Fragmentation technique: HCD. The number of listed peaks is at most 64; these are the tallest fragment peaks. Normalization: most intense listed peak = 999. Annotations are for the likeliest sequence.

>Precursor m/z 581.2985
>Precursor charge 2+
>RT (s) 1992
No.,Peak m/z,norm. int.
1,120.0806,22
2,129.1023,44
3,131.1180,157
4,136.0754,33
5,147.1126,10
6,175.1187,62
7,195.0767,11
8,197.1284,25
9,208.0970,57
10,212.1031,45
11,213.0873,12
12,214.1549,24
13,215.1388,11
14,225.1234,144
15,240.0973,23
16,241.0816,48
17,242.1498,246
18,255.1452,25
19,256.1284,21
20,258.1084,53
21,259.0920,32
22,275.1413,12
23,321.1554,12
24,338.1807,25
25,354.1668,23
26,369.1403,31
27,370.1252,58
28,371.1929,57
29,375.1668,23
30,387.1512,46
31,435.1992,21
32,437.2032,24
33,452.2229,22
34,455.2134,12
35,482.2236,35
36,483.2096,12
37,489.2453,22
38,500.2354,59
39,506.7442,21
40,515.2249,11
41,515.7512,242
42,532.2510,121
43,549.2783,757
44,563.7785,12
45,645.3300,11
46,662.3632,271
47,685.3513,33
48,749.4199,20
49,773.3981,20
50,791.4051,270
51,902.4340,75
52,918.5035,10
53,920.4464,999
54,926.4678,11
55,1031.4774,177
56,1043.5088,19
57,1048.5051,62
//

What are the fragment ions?
y1 +R (175.1187), y2 +Y (338.1807), y3 +N (452.2229), y4 +P (549.2783), y4^2+ (275.1413), y5 +I (662.3632), y6 +E (791.4051), y7 +E (920.4464), y8 +Q (1048.5051), b2 +IQ (242.1498), b3 +E (371.1929), b4 +E (500.2354), y2-NH3 (321.1554), y3-NH3 (435.1992), y4-NH3 (532.2510), y5-NH3 (645.3300), y6-H2O (773.3981), y7-H2O (902.4340), y8-NH3 (1031.4774), y8-H2O^2+ (515.7512), b2-NH3 (225.1234), b3-NH3 (354.1668), b4-H2O (482.2236), b4-NH3 (483.2096), a2 (214.1549), internal-PN (212.1031), internal-QE-H2O (240.0973), internal-EE-H2O (241.0816), internal-QE (258.1084), internal-EE (259.0920), internal-QEE-H2O (369.1403), internal-PNY (375.1668), internal-QEE (387.1512), immonium Y (136.0754)

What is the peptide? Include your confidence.
1. IQEEIPNYR: 0.99

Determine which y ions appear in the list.
y1, y2, y3, y4, y5, y6, y7 and y8.